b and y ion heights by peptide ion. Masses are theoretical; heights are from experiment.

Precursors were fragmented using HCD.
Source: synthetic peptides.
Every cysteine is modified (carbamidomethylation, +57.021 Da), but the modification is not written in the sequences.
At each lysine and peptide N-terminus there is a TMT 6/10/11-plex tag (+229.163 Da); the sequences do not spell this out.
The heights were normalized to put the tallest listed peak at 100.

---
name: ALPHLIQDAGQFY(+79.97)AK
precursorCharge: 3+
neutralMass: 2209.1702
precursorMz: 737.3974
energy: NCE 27
mzs: [324.705, 376.276, 381.247, 414.291, 419.209, 437.789, 447.313, 483.238, 501.819, 511.749, 547.268, 559.332, 594.851, 623.361, 648.403, 668.810, 687.391, 690.343, 760.925, 837.411, 874.571, 882.440, 898.950, 1022.491, 1093.528, 1208.555, 1449.698]
intensities: [58, 63, 71, 13, 21, 37, 33, 11, 45, 9, 9, 100, 77, 56, 24, 18, 93, 56, 37, 71, 25, 9, 9, 55, 23, 26, 8]
ion: ["b4^2", "y1", "b5^2", "b2", "y4^2", "b6^2", "y2", "y5^2", "b7^2", "y6^2", "y7^2", "b8^2", "b9^2", "b10^2", "b4", "y9^2", "b11^2", "y3", "b12^2", "y4", "b6", "b13^2", "y13^2", "y6", "y7", "y8", "y10"]

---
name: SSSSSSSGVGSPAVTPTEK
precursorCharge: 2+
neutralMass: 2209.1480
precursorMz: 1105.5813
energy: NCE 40
mzs: [317.202, 376.276, 404.234, 491.266, 505.318, 578.298, 606.366, 665.330, 703.419, 752.362, 804.466, 839.394, 896.416, 903.535, 974.572, 995.484, 1052.506, 1071.625, 1139.538, 1158.657, 1215.678, 1236.591, 1307.628, 1371.768, 1406.696, 1458.800, 1507.744, 1545.832]
intensities: [14, 38, 12, 14, 17, 17, 6, 18, 100, 19, 35, 18, 48, 9, 3, 27, 26, 22, 36, 3, 7, 3, 16, 2, 9, 1, 5, 1]
ion: ["b1", "y1", "b2", "b3", "y2", "b4", "y3", "b5", "y4", "b6", "y5", "b7", "b8", "y6", "y7", "b9", "b10", "y8", "b11", "y9", "y10", "b12", "b13", "y12", "b14", "y13", "b15", "y14"]

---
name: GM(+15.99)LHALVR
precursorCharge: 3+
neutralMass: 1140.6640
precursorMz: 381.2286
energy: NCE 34
mzs: [175.119, 274.187, 287.192, 298.187, 342.689, 354.729, 378.207, 387.271, 434.227, 458.309, 547.311, 595.367, 708.452]
intensities: [33, 11, 19, 25, 11, 2, 6, 36, 26, 100, 12, 13, 1]
ion: ["y1", "y2", "b1", "y5^2", "b4^2", "y6^2", "b5^2", "y3", "b2", "y4", "b3", "y5", "y6"]

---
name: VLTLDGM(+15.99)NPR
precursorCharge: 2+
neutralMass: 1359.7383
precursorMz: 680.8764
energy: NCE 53
mzs: [175.119, 272.172, 329.239, 386.215, 442.323, 543.370, 656.454, 771.481, 828.503]
intensities: [43, 59, 100, 12, 54, 39, 6, 19, 11]
ion: ["y1", "y2", "b1", "y3", "b2", "b3", "b4", "b5", "b6"]

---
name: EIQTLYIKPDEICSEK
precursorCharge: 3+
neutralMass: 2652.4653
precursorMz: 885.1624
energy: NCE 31
mzs: [359.213, 376.276, 472.297, 505.318, 592.350, 600.355, 603.797, 701.403, 724.450, 752.381, 772.976, 782.426, 814.487, 830.490, 838.968, 865.465, 895.011, 920.500, 951.553, 977.042, 977.551, 994.508, 1027.566, 1031.568, 1090.635, 1109.535, 1139.606, 1148.137, 1206.587, 1447.892, 1563.845]
intensities: [26, 21, 16, 4, 9, 17, 3, 14, 100, 18, 3, 25, 20, 67, 14, 13, 19, 22, 8, 9, 27, 44, 13, 6, 16, 4, 11, 16, 75, 4, 5]
ion: ["b1", "y1", "b2", "y2", "y3", "b3", "y8^2", "b4", "b8^2", "y4", "b9^2", "y9^2", "b5", "b10^2", "y10^2", "y5", "b11^2", "y11^2", "b12^2", "y12^2", "b6", "y6", "y13^2", "b13^2", "b7", "y7", "b15^2", "y15^2", "y8", "b8", "y9"]

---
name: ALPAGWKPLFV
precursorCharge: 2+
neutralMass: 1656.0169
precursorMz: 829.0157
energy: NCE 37
mzs: [265.155, 301.207, 414.291, 475.292, 511.344, 582.381, 591.874, 622.374, 639.403, 640.400, 696.942, 825.482, 832.549, 1018.629, 1075.650, 1146.687, 1182.740, 1243.740, 1356.824]
intensities: [7, 100, 92, 7, 4, 10, 48, 5, 10, 7, 19, 8, 13, 2, 5, 5, 3, 21, 4]
ion: ["y2", "b1", "b2", "y4", "b3", "b4", "b7^2", "y9^2", "b5", "b8^2", "b9^2", "b6", "y5", "y6", "y7", "y8", "b7", "y9", "y10"]